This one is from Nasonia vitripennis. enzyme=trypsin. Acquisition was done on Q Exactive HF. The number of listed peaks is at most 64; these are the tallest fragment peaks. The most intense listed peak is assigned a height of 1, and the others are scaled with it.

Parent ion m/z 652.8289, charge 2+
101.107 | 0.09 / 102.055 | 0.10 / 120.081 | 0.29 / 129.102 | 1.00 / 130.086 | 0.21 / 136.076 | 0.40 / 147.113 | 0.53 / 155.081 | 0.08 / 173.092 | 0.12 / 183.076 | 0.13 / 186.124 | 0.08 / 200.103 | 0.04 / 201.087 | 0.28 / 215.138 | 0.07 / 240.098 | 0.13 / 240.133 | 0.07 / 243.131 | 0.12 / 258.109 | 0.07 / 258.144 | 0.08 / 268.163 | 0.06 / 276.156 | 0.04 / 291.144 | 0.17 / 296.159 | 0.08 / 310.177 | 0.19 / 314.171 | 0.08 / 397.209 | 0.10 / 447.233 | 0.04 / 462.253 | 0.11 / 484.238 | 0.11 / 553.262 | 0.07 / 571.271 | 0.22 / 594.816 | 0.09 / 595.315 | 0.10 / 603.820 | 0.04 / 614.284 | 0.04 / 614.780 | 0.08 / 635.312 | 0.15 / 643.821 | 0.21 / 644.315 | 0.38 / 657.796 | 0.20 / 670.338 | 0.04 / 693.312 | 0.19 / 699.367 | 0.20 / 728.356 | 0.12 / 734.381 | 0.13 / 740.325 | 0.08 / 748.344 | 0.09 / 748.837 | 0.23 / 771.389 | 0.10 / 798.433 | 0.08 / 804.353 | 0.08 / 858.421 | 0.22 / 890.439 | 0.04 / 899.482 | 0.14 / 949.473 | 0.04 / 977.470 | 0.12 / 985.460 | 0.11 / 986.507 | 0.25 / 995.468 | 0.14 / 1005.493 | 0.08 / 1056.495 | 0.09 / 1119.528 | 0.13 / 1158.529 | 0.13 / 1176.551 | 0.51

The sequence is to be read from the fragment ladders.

From precursor m/z 652.8289 and charge 2+, the neutral mass comes to 1303.643 Da.

Starting from water plus a proton (19.018), the y series reads from the C-terminus:
y1 147.113: +128.095 = K
y2 310.177: +163.064 = Y
y3 397.209: +87.032 = S
y4 484.238: +87.029 = S
y5 571.271: +87.033 = S
y6 670.338: +99.067 = V
y7 771.389: +101.051 = T
y8 858.421: +87.032 = S
y9 1005.493: +147.072 = F
y(n) 1119.528: +114.035 = perhaps N, or G + G
y(n) 1176.551: +57.023 = G
Taking the last y ion from MH+ leaves 128.10 = K

From the N-terminus, the b series, with one proton (1.007) as its origin:
b2 186.124: +185.117 = a gap, perhaps G + K
b(n) 447.233: +261.109 = a gap, perhaps F + N
b(n) 635.312: +188.079 = a gap, perhaps G + M, or S + T
b(n) 734.381: +99.069 = V
b(n) 995.468: +261.087 = a gap, perhaps C(+57.02) + T, or M(+15.99) + N
b(n) 1158.529: +163.061 = Y
Last b -> MH+ - H2O (whole peptide): 128.11 = K

These steps get as far as KG[114.035]FSTVSSSYK, leaving the gaps open.

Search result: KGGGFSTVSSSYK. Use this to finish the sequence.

The gap of 114.035 is GG, calculated 114.043.
The whole peptide comes to 1303.641 Da, against 1303.643 measured.

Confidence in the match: 99%
Peak labels: y1 at 147.113, y2 at 310.177, y3 at 397.209, y4 at 484.238, y5 at 571.271, y6 at 670.338, y7 at 771.389, y8 at 858.421, y9 at 1005.493, y11 at 1119.528, y12 at 1176.551, b2 at 186.124, b5 at 447.233, b7 at 635.312, b8 at 734.381, b11 at 995.468, b12 at 1158.529, y1-H2O at 129.102, y1-NH3 at 130.086, y5-H2O at 553.262, b10-H2O at 890.439, b11-H2O at 977.470, a1 at 101.107, precursor-H2O(2+) at 643.821, precursor-NH3(2+) at 644.315, Imm-F at 120.081, Imm-Y at 136.076